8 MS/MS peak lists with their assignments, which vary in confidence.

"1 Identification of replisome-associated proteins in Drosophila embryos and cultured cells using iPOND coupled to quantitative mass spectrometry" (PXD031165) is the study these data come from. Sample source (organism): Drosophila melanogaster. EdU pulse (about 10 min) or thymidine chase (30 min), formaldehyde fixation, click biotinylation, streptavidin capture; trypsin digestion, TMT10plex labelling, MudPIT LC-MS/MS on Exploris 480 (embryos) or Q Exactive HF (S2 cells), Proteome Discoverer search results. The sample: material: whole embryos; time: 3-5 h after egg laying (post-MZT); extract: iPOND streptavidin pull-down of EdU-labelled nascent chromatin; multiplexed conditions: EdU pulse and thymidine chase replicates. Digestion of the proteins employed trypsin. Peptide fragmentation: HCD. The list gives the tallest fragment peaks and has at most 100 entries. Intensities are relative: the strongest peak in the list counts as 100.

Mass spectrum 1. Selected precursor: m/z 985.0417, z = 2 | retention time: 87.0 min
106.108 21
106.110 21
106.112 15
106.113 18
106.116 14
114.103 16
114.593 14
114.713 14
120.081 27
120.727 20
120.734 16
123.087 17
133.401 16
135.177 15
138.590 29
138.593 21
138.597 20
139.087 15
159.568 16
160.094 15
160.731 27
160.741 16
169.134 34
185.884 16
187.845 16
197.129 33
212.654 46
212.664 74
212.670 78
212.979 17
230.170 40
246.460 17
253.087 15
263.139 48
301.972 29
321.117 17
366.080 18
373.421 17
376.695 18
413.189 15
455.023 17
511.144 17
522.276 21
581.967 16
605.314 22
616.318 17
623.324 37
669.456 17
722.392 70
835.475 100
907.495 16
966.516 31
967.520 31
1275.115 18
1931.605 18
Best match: (+229.16)-YETVIMPVFGIQVPF [likely]
Precursor neutral mass: 1968.069 Da
Fragment ions: [(263.139, "y2"), (522.276, "b2"), (623.324, "b3"), (722.392, "b4"), (835.475, "b5"), (966.516, "b6"), (605.314, "b3-H2O"), (120.081, "imm(F)"), (230.170, "cleaved tag"), (967.520, "b6 iso1")]

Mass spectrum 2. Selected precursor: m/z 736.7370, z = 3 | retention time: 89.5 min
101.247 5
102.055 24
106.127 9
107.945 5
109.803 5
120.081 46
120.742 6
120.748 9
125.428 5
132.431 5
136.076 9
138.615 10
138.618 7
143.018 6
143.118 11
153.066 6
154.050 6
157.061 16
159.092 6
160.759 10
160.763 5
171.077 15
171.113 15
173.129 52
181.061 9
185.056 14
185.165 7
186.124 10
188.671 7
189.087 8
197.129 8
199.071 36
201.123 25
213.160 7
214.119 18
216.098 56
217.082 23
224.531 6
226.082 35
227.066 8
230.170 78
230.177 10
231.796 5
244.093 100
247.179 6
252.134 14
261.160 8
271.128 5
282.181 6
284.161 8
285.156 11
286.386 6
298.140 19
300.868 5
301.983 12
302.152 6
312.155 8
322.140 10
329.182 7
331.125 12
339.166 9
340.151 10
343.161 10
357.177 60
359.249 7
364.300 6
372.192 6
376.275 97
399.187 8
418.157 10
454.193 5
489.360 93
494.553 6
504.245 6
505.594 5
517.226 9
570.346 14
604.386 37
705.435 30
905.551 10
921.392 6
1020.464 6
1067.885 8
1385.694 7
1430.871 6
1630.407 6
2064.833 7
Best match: NELFSSENVAVISLTDIK(+229.16) [confident]
Calculated monoisotopic mass: 2207.1888 Da; Precursor neutral mass: 2207.189 Da
Fragment ions: [(376.275, "y1"), (489.360, "y2"), (604.386, "y3"), (705.435, "y4"), (905.551, "y6"), (244.093, "b2"), (357.177, "b3"), (504.245, "b4"), (921.392, "b8"), (1020.464, "b9"), (359.249, "y1-NH3"), (226.082, "b2-H2O"), (227.066, "b2-NH3"), (339.166, "b3-H2O"), (340.151, "b3-NH3"), (216.098, "a2"), (329.182, "a3"), (143.118, "internal-VA-CO"), (171.113, "internal-VA"), (173.129, "internal-IS-CO"), (185.165, "internal-VI-CO"), (186.124, "internal-NV-CO"), (189.087, "internal-SE-CO"), (199.071, "internal-SE-H2O"), (201.123, "internal-IS"), (213.160, "internal-VI"), (214.119, "internal-NV"), (217.082, "internal-SE"), (261.160, "internal-LF"), (285.156, "internal-NVA"), (322.140, "internal-FSS"), (331.125, "internal-SEN"), (343.161, "internal-ENV"), (418.157, "internal-SSEN"), (102.055, "imm(E)"), (120.081, "imm(F)"), (230.170, "cleaved tag")]

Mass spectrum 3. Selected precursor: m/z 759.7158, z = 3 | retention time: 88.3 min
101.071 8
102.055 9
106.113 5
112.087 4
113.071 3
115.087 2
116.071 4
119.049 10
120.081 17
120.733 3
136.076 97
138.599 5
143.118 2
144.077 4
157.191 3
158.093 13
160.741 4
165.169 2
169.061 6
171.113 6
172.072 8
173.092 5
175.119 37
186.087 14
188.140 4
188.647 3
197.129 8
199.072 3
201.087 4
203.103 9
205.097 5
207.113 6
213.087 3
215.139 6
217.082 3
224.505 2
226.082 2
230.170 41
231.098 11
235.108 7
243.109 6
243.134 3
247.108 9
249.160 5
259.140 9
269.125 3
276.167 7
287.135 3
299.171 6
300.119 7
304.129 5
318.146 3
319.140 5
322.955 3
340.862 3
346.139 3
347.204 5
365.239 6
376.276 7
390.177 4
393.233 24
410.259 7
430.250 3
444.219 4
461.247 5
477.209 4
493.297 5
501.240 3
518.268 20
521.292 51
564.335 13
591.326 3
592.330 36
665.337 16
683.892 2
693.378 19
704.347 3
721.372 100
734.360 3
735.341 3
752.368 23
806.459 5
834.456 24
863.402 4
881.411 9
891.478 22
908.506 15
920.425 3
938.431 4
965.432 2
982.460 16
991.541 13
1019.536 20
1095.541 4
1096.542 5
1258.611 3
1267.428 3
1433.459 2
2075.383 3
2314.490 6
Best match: (+229.16)-YQAELGQYLTESFGNATR [likely]
Precursor neutral mass: 2276.126 Da
Fragment ions: [(175.119, "y1"), (276.167, "y2"), (347.204, "y3"), (461.247, "y4"), (518.268, "y5"), (665.337, "y6"), (752.368, "y7"), (881.411, "y8"), (982.460, "y9"), (1095.541, "y10"), (1258.611, "y11"), (393.233, "b1"), (521.292, "b2"), (592.330, "b3"), (721.372, "b4"), (834.456, "b5"), (891.478, "b6"), (1019.536, "b7"), (158.093, "y1-NH3"), (259.140, "y2-NH3"), (444.219, "y4-NH3"), (501.240, "y5-NH3"), (734.360, "y7-H2O"), (735.341, "y7-NH3"), (863.402, "y8-H2O"), (965.432, "y9-NH3"), (704.347, "b4-NH3"), (365.239, "a1"), (493.297, "a2"), (564.335, "a3"), (693.378, "a4"), (806.459, "a5"), (991.541, "a7"), (143.118, "internal-LG-CO"), (144.077, "internal-GN-CO"), (171.113, "internal-LG"), (172.072, "internal-GN"), (173.092, "internal-AT"), (186.087, "internal-GQ"), (197.129, "internal-LT-H2O"), (199.072, "internal-ES-H2O"), (201.087, "internal-AE"), (203.103, "internal-TE-CO"), (205.097, "internal-FG"), (207.113, "internal-SF-CO"), (213.087, "internal-TE-H2O"), (215.139, "internal-LT"), (217.082, "internal-ES"), (231.098, "internal-TE"), (235.108, "internal-SF"), (243.109, "internal-GNA"), (243.134, "internal-EL"), (269.125, "internal-NAT-H2O"), (287.135, "internal-NAT"), (299.171, "internal-LGQ"), (319.140, "internal-FGN"), (390.177, "internal-FGNA"), (101.071, "imm(Q)"), (102.055, "imm(E)"), (112.087, "imm(R-NH3)"), (120.081, "imm(F)"), (136.076, "imm(Y)"), (230.170, "cleaved tag"), (1096.542, "y10 iso1")]

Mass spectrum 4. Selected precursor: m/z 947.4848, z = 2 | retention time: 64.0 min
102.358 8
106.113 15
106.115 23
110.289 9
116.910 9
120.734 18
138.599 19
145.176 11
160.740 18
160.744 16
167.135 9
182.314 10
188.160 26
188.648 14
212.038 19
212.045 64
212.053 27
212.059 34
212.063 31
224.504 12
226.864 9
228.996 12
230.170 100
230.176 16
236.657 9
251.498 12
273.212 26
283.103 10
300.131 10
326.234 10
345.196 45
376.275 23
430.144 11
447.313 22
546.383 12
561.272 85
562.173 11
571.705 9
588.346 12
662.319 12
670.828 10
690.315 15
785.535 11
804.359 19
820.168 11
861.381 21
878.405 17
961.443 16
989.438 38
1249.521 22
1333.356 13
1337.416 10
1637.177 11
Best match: (+229.16)-DTDENGQMEVVAK(+229.16) [confident]
Calculated monoisotopic mass: 1892.9555 Da; Precursor neutral mass: 1892.955 Da
Fragment ions: [(376.275, "y1"), (447.313, "y2"), (546.383, "y3"), (345.196, "b1"), (561.272, "b3"), (690.315, "b4"), (804.359, "b5"), (861.381, "b6"), (989.438, "b7"), (1249.521, "b9"), (662.319, "a4"), (961.443, "a7"), (300.131, "internal-NGQ"), (230.170, "cleaved tag")]

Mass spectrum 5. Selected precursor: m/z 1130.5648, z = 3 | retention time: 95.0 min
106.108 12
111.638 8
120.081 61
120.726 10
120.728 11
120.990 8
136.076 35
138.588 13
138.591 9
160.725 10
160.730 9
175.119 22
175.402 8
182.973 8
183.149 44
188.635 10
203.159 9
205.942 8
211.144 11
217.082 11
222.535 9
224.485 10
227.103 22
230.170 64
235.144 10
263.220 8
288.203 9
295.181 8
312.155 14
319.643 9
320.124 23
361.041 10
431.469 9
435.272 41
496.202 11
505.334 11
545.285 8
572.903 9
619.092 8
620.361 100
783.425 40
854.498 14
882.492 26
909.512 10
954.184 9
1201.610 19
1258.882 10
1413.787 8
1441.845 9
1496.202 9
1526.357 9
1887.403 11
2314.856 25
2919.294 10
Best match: (+229.16)-KFDYVFGDLTDIPITDAPEGETWDFIR [possible]; alternatively K(+229.16)FDYVFGDLTDIPITDAPEGETWDFIR [possible]
The fragments leave the site open.
Precursor neutral mass: 3388.673 Da
Fragment ions (top candidate): [(175.119, "y1"), (288.203, "y2"), (435.272, "y3"), (505.334, "b2"), (620.361, "b3"), (783.425, "b4"), (882.492, "b5"), (1201.610, "b8"), (854.498, "a5"), (320.124, "internal-FGD"), (120.081, "imm(F)"), (136.076, "imm(Y)"), (230.170, "cleaved tag")]

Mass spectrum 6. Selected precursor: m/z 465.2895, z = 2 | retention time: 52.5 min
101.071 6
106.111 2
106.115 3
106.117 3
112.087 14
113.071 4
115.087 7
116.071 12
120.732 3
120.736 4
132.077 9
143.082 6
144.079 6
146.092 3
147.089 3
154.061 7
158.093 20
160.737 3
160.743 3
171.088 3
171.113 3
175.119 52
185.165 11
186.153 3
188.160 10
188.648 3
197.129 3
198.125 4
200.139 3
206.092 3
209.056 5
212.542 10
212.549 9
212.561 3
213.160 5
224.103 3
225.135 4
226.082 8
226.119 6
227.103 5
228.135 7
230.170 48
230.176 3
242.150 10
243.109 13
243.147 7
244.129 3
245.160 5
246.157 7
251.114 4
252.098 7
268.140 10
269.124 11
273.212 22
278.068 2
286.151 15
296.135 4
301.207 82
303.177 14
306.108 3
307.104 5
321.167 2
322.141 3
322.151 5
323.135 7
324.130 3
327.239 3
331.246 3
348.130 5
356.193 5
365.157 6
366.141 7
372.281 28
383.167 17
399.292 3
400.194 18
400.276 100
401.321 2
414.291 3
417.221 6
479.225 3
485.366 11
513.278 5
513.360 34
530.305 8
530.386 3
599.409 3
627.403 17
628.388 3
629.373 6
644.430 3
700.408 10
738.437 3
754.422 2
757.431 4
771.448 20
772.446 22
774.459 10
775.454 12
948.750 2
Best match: (+229.16)-AVLNGAR [confident]
Calculated monoisotopic mass: 928.5657 Da; Precursor neutral mass: 928.564 Da; Termini: one end was not made by the enzyme
Fragment ions: [(175.119, "y1"), (246.157, "y2"), (303.177, "y3"), (417.221, "y4"), (530.305, "y5"), (629.373, "y6"), (301.207, "b1"), (400.276, "b2"), (513.360, "b3"), (627.403, "b4"), (158.093, "y1-NH3"), (286.151, "y3-NH3"), (400.194, "y4-NH3"), (513.278, "y5-NH3"), (738.437, "b6-NH3"), (273.212, "a1"), (372.281, "a2"), (485.366, "a3"), (599.409, "a4"), (185.165, "internal-VL-CO"), (200.139, "internal-LN-CO"), (213.160, "internal-VL"), (228.135, "internal-LN"), (243.109, "internal-NGA"), (356.193, "internal-LNGA"), (112.087, "imm(R-NH3)"), (230.170, "cleaved tag")]

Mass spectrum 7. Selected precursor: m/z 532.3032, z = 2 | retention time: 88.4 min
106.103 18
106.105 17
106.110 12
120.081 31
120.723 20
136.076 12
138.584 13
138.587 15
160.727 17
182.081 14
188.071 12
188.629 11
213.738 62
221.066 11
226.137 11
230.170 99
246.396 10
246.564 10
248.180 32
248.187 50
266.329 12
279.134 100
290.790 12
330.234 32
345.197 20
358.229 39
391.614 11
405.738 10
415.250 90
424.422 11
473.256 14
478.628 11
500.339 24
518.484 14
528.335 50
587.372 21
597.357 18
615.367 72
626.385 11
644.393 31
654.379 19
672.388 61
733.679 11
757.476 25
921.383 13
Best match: (+229.16)-QGLSGLPY [confident]
Calculated monoisotopic mass: 1062.5913 Da; Precursor neutral mass: 1062.592 Da; Termini: one end was not made by the enzyme
Fragment ions: [(182.081, "y1"), (279.134, "y2"), (358.229, "b1"), (415.250, "b2"), (528.335, "b3"), (615.367, "b4"), (672.388, "b5"), (597.357, "b4-H2O"), (654.379, "b5-H2O"), (330.234, "a1"), (500.339, "a3"), (587.372, "a4"), (644.393, "a5"), (136.076, "imm(Y)"), (230.170, "cleaved tag")]

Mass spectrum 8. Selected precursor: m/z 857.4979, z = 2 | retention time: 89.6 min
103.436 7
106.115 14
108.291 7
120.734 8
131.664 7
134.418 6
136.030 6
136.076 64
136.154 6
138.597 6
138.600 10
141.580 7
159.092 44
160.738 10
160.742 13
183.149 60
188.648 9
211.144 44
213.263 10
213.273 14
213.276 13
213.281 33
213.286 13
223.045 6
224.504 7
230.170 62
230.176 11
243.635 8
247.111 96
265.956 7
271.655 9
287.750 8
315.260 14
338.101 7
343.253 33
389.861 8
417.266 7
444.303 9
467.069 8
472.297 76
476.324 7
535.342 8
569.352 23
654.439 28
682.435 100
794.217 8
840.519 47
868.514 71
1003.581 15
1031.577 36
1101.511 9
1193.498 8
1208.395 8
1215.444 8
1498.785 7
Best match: (+229.16)-IEPLWYLPIIPM [confident]
Calculated monoisotopic mass: 1712.9778 Da; Precursor neutral mass: 1712.981 Da; Termini: one end was not made by the enzyme
Fragment ions: [(247.111, "y2"), (343.253, "b1"), (472.297, "b2"), (569.352, "b3"), (682.435, "b4"), (868.514, "b5"), (1031.577, "b6"), (315.260, "a1"), (444.303, "a2"), (654.439, "a4"), (840.519, "a5"), (1003.581, "a6"), (183.149, "internal-PL-CO"), (211.144, "internal-PL"), (136.076, "imm(Y)"), (159.092, "imm(W)"), (230.170, "cleaved tag")]